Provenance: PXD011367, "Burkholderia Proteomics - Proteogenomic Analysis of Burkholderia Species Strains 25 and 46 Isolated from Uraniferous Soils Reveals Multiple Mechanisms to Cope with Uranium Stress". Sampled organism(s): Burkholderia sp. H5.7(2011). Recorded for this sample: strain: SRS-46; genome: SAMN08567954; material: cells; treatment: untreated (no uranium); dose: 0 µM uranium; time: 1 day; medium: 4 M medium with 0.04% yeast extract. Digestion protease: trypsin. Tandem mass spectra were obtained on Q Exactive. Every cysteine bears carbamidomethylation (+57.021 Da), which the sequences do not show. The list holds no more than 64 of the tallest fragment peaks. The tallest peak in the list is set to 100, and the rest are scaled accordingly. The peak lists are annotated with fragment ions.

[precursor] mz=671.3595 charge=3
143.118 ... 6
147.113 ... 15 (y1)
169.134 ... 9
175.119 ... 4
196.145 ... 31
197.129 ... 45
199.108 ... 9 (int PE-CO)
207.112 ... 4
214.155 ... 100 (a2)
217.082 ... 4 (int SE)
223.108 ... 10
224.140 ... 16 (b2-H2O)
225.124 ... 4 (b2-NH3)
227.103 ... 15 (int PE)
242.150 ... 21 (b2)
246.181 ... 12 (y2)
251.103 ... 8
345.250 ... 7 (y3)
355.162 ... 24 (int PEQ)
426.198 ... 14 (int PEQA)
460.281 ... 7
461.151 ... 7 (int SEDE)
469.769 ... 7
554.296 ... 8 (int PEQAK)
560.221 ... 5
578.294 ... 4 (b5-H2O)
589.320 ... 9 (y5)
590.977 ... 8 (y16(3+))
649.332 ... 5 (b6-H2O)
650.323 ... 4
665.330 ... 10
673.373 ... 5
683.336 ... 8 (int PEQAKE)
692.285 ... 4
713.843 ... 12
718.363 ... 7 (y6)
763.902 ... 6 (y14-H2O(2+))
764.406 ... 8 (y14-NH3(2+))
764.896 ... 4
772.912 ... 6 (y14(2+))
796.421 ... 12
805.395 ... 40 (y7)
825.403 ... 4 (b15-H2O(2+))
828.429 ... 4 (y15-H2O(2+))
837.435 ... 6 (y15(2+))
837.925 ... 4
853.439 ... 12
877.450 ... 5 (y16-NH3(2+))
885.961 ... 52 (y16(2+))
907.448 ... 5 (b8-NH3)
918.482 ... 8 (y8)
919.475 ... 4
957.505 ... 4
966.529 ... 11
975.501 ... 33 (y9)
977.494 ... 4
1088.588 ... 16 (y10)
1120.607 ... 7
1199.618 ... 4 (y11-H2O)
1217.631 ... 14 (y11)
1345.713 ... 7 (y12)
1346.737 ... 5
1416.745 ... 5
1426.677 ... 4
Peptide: QIPEQAKELGISEDEVVK (confident, 99%)
PTMs: none
Molecular formula: C87H146N22O32
Theoretical neutral mass: 2011.0474 Da
Share of listed intensity explained: 68%
Backbone bonds with an ion: 14 of 17
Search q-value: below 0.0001
Neutral mass: 2011.057 Da